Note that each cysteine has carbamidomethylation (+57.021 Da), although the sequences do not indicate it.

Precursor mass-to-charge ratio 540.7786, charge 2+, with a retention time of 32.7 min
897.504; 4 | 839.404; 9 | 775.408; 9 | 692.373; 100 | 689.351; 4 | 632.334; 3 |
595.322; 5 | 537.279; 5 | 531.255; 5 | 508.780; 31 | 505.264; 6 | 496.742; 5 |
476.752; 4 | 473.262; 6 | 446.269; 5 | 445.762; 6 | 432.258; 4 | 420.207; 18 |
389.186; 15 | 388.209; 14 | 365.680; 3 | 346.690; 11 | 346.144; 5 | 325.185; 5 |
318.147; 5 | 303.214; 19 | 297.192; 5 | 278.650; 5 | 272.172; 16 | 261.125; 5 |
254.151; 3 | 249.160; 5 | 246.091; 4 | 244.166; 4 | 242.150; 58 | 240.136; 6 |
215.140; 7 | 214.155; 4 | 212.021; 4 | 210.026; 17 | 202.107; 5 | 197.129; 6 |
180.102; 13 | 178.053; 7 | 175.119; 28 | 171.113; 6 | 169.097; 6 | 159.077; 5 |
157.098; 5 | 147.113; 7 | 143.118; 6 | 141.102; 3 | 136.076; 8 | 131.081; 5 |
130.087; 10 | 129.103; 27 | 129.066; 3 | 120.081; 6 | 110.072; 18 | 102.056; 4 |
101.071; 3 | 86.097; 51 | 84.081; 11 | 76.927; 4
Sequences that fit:
1. AGLM[Oxidation]PYEKR - 0.99
Chemical formula: C47H77N13O14S; Precursor mass error: -0.7 ppm; Backbone bonds with an ion: 8 of 8; Protein: 60S ribosomal protein L36 (Esi_0200_0017, D7FQH6); Location: 45-53; Termini: one end was not made by the enzyme; Order not shown by the fragments: none
Ions assigned: {"y1": 175.119, "y2": 303.214, "y3": 432.258, "y4": 595.322, "y5": 692.373, "y5(2+)": 346.690, "y6": 839.404, "y6(2+)": 420.207, "y7(2+)": 476.752, "y8(2+)": 505.264, "b2": 129.066, "b3": 242.150, "b4": 389.186, "y6-CH4SO": 775.408, "y6-CH4SO(2+)": 388.209, "y8-CH4SO(2+)": 473.262, "y8-NH3(2+)": 496.742, "b4-CH4SO": 325.185, "a2": 101.071, "a3": 214.155, "parent-CH4SO(2+)": 508.780, "internal GL-CO": 143.118, "internal GL": 171.113, "internal LM[Oxidation]": 261.125, "internal GLM[Oxidation]": 318.147, "immonium K-NH3": 84.081, "immonium L/I": 86.097, "immonium E": 102.056, "immonium Y": 136.076}

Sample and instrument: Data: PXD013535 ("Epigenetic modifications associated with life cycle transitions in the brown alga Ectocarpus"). In terms of species, the sample is from Ectocarpus siliculosus. Sample conditions: strain: Ec32; material: histones from isolated nuclei; extract: acid-extracted histones, SDS-PAGE gel band, protease digest. The digesting enzyme was trypsin. Fragmentation was carried out by HCD, with Q Exactive HF-X as the instrument.